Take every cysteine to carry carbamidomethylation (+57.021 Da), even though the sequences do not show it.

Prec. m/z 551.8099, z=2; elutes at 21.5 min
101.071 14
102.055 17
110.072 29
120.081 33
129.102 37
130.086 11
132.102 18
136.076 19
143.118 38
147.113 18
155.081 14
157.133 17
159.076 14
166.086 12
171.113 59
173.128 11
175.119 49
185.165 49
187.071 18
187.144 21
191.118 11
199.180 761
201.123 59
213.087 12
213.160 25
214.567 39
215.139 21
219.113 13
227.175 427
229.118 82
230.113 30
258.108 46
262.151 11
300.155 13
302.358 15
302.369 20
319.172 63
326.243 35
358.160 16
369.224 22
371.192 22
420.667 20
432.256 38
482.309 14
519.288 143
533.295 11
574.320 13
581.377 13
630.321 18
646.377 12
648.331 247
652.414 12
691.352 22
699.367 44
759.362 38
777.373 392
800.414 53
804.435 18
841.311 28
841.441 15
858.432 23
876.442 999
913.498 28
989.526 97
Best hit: IIVEESLGSR
Probability correct: 50%
Also possible: IIVEESIGSR 50%
Assignments for the first candidate:
y1	175.12
y2	262.15
y3	319.17
y4	432.26
y5	519.29
y6	648.33
y7	777.37
y8	876.44
y9	989.53
b2	227.18
b3	326.24
y6-H2O	630.32
y7-H2O	759.36
y8-H2O	858.43
a2	199.18
int LG-CO	143.12
int LG	171.11
int SL-CO	173.13
int IV-CO	185.17
int SL	201.12
int IV	213.16
int VE	229.12
int VEE	358.16
immonium E	102.06

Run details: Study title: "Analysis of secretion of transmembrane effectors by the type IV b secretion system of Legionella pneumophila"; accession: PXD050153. The sample under study is from Legionella pneumophila. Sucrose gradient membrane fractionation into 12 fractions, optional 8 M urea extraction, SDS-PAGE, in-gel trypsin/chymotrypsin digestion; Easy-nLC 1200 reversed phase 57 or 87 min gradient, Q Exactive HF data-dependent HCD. The protease used was trypsin. Fragmentation was done with HCD.